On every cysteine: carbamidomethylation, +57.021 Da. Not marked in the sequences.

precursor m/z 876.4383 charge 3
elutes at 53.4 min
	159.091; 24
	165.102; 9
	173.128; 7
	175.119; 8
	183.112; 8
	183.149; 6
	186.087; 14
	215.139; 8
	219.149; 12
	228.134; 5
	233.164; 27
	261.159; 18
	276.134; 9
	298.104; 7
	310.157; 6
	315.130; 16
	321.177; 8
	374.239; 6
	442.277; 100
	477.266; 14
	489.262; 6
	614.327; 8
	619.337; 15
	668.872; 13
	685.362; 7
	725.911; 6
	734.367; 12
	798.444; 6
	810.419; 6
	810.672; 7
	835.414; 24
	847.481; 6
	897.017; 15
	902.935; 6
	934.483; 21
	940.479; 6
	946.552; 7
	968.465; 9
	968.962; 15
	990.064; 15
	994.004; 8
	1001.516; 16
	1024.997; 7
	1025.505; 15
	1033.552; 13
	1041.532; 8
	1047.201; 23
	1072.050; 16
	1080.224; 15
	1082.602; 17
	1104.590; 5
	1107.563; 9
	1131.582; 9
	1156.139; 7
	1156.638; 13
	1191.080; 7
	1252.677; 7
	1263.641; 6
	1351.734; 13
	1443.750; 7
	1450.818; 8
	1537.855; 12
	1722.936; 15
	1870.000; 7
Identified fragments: y4 (374.239), y5 (489.262), y8 (734.367), y9 (835.414), y10 (934.483), y11 (1033.552), y12 (1104.590), y24(2+) (1191.080), a2 (219.149), imm W (159.091)
Best candidate: VFGSSVDLSKMGEWAVVTGSTDGIGK, probability 90%
Mods: none | Precursor mass error: -0.7 ppm | Matched intensity: 16% | Bonds covered: 8 of 25 | Source protein: RH59310p (spidey, Q9W3N1) | Residues: 41-66 | Measured neutral mass: 2626.293 Da | Order not fixed by the main ion series: V1-F2, G3-W14, G19-T21, G23-K26

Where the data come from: The biological source of the sample is Drosophila melanogaster. TurboID proximity labeling in Drosophila ovaries was used to map the proximal proteome of the piRNA biogenesis endoribonuclease Zucchini (Zuc). Biotinylated peptides from ovaries expressing Zuc-TurboID were compared with a control TurboID construct, here a nuclear export signal (NES) TurboID. Sample details: material: ovary; genotype: transgenic Zucchini-TurboID; treatment: bait: Zucchini-TurboID; extract: streptavidin-enriched biotinylated peptides. Proteins were digested with trypsin. Data were collected with HCD fragmentation on Orbitrap Eclipse.